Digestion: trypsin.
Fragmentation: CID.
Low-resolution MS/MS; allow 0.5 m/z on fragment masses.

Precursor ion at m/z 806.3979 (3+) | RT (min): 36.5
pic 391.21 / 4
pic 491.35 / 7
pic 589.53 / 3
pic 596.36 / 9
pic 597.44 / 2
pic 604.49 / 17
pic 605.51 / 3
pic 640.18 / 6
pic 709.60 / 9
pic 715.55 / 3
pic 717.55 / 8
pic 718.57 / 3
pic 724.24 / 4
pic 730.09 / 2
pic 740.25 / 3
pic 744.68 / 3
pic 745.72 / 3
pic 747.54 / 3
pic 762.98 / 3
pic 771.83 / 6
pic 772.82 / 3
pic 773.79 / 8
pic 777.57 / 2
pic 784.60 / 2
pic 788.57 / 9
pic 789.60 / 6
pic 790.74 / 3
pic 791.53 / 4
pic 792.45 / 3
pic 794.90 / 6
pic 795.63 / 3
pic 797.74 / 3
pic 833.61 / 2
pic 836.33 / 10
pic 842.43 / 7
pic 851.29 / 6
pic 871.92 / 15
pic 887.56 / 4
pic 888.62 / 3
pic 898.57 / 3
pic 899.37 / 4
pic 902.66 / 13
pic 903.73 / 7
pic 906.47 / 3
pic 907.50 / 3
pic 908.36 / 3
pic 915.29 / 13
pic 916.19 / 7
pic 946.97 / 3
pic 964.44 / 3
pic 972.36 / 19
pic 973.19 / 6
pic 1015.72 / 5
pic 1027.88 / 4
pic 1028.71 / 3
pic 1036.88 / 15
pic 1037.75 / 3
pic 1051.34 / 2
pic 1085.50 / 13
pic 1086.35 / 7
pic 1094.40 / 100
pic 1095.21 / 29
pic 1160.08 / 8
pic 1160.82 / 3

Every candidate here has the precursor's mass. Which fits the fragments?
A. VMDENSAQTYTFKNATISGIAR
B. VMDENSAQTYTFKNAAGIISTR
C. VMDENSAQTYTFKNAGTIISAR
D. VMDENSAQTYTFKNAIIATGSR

The answer is D. Matching the b and y ions to the spectrum gives 15 for A, 15 for B, 15 for C and 18 for D.

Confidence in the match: confident, 99%
Annotation:
y_5 491.35
y_6 604.49
y_7 717.55
y_8 788.57
y_9 902.66
y_15++ 836.33
y_16++ 871.92
y_17++ 915.29
y_18++ 972.36
y_19++ 1036.88
y_20++ 1094.40
b_7 747.54
b_16++ 907.50
y_6 M+1 605.51
y_7 M+1 718.57
y_9 M+1 903.73